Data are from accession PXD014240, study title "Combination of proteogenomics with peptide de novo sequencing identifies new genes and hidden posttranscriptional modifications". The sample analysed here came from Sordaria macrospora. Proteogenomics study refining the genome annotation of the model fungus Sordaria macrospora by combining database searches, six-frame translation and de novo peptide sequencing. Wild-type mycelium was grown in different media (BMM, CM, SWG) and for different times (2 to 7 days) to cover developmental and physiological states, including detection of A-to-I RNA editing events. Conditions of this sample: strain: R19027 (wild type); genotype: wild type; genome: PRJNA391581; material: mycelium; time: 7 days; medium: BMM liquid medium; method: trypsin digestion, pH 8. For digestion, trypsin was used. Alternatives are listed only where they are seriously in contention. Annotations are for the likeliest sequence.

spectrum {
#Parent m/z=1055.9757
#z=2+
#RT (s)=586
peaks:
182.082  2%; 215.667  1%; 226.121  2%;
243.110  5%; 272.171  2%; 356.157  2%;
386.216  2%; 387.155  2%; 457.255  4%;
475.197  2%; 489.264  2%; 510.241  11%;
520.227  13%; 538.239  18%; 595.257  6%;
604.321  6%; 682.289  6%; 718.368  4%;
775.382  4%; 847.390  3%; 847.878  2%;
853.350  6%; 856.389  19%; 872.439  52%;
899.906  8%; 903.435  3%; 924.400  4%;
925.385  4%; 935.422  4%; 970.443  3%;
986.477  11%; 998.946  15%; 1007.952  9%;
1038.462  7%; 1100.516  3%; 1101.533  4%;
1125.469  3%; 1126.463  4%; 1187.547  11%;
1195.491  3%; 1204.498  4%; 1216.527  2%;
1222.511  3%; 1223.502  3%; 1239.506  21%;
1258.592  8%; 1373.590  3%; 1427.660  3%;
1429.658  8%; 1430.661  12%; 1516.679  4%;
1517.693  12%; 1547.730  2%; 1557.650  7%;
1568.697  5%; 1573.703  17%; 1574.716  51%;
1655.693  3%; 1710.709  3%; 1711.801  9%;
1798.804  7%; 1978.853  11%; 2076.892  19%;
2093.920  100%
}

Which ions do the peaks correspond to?
272.171 y(2) | 386.216 y(3) | 457.255 y(4) | 604.321 y(5) | 718.368 y(6) | 775.382 y(7) | 872.439 y(8) | 986.477 y(9) | 1100.516 y(10) | 1187.547 y(11) | 1258.592 y(12) | 1429.658 y(14) | 1516.679 y(15) | 1573.703 y(16) | 998.946 y(20)++ | 243.110 b(3) | 538.239 b(6) | 595.257 b(7) | 682.289 b(8) | 853.350 b(10) | 924.400 b(11) | 1125.469 b(13) | 1239.506 b(14) | 847.390 y(17)-NH3++ | 520.227 b(6)-H2O | 1978.853 b(21)-NH3 | 510.241 a(6) | 1126.463 b(13) M+1 | 1430.661 y(14) M+1

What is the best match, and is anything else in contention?
GGQASHGSGNASNNPGNFANRP
Match confidence: high, 99%
Other possibilities: nothing close

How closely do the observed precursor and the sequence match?
Referenced to the computed m/z of 1055.9735, the error is +2.1 ppm.